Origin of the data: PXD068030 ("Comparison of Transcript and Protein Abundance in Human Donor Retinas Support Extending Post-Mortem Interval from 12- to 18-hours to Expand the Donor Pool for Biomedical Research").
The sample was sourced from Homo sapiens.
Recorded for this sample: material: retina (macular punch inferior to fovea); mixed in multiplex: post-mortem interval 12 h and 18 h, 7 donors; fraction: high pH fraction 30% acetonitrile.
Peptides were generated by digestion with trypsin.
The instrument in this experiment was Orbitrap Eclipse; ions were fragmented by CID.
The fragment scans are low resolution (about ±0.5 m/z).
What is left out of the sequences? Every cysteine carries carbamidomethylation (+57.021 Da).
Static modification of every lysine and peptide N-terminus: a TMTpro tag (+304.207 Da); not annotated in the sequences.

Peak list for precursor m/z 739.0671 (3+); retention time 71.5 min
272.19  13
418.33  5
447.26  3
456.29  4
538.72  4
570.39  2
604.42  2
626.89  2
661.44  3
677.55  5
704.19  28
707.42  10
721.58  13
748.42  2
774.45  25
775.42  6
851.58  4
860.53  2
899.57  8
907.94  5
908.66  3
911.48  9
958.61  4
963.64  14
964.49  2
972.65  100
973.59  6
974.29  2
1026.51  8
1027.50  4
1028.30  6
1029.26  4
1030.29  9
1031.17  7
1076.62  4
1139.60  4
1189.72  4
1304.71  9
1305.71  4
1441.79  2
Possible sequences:
  IWGSSQLIDHPYLEPR: 99%
Modifications: only the fixed ones
Elemental formula: C96[13C]7H156N24[15N]2O28
Mass error: +1.7 ppm
Share of listed intensity explained: 70%
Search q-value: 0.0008
Observed mass: 2214.179 Da
Specificity: one end was not made by the enzyme
Residues the ladder does not order: S5-Q6, P11-Y12, P15-R16
Identified fragments: b14++ = 972.65; y6+ = 774.45; b14-H2O++ or b6+ = 963.64; b10++ = 721.58; y2+ = 272.19; b9+ = 1304.71; y7+ = 911.48; y8+ = 1026.51; y6+ iso1 = 775.42; b13++ = 907.94; b1+ = 418.33; y8+ iso1 = 1027.50; b7+ = 1076.62; y9+ = 1139.60; b12++ = 851.58; y7++ = 456.29; b9+ iso1 = 1305.71; b8+ = 1189.72; b3+ = 661.44; b2+ = 604.42; y10++ = 626.89; b10+ = 1441.79; b4+ = 748.42